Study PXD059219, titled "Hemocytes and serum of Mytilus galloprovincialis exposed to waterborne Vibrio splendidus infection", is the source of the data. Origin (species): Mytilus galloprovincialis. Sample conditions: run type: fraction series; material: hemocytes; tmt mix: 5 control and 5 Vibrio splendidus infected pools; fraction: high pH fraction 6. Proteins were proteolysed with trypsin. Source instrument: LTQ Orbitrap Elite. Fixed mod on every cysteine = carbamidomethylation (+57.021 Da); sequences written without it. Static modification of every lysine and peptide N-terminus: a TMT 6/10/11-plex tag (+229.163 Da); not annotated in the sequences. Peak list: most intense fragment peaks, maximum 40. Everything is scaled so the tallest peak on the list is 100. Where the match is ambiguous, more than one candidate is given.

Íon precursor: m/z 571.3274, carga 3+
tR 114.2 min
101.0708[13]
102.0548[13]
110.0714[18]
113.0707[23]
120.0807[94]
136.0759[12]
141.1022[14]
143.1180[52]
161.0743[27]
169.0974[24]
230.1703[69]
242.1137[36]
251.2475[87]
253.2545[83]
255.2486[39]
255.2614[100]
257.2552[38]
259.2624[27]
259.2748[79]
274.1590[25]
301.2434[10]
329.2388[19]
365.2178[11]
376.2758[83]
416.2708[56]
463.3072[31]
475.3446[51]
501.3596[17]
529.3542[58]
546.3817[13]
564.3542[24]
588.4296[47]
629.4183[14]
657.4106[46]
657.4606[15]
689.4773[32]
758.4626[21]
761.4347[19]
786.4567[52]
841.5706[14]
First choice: VSLQEFSQTSK
Certainty: confident
Mods: only the fixed ones | Chemical formula: C70[13C]8H128N16[15N]2O24 | Theoretical neutral mass: 1710.9558 Da | Share of listed intensity explained: 42% | Backbone bonds with an ion: 8 of 10 | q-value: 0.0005 | Source protein: EF-hand domain-containing protein (MGAL_10B077379, A0A8B6GMK6) | Residues the ladder does not order: F6-Q8
Annotation:
- imm(F), 120.0807
- y1, 376.2758
- intact tag, 230.1703
- b3, 529.3542
- b2, 416.2708
- b5, 786.4567
- b4, 657.4106
- y2, 463.3072
- y3, 564.3542
- a5, 758.4626
- b1, 329.2388
- y5-H2O, 761.4347
- a3, 501.3596
- a4, 629.4183
- imm(Q), 101.0708
- imm(E), 102.0548
- a1, 301.2434